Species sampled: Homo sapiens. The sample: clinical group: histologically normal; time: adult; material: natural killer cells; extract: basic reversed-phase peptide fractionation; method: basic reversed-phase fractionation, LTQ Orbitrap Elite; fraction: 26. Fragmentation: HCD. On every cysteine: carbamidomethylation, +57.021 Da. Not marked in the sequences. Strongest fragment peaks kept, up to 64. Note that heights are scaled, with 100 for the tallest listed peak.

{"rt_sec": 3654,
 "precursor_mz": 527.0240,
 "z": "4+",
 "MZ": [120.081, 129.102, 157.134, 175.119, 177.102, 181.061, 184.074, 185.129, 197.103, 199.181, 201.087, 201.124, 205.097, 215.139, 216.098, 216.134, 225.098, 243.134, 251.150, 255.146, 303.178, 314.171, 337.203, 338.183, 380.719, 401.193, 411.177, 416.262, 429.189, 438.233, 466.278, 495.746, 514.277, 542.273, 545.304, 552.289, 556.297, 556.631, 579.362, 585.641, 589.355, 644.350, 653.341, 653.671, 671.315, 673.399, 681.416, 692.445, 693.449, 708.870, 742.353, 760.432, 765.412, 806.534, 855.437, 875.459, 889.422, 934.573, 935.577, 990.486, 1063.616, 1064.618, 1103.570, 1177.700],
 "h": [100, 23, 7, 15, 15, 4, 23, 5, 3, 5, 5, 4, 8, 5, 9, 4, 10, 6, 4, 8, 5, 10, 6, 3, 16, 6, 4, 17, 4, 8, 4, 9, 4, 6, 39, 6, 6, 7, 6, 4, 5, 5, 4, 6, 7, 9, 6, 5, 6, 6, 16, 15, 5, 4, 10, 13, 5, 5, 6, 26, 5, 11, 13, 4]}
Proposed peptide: FGFSHLEALLDDSKELQR (firm, 99%)
Modifications: none
Precursor error: +3.8 ppm
Share of listed intensity explained: 68%
Bond coverage: 16 of 17
Species: Homo sapiens
Explained peaks: 120.081: F immonium | 545.304: y4+ | 990.486: y8+ | 416.262: y3+ | 380.719: y6++ | 177.102: a2+ | 760.432: y6+ | 175.119: y1+ | 1103.570: y9+ | 875.459: y7+ | 314.171: LEA internal | 225.098: SH internal | 673.399: y5+ | 495.746: y8++ | 205.097: b2+ | 438.233: y7++ | 157.134: AL-CO internal | 556.631: y14+++ isotope | 552.289: y9++ | 653.671: y17+++ isotope | 243.134: LE internal | 337.203: y5++ | 556.297: y14+++ | 708.870: y12++ | 889.422: b8+ | 185.129: AL internal | 215.139: LE-CO internal | 765.412: y13++ | 201.087: EA internal | 303.178: y2+ | 644.350: y11++ | 251.150: HL internal | 429.189: GFSH internal | 653.341: y17+++ | 216.134: SK internal | 197.103: SH-CO internal | 338.183: SHL internal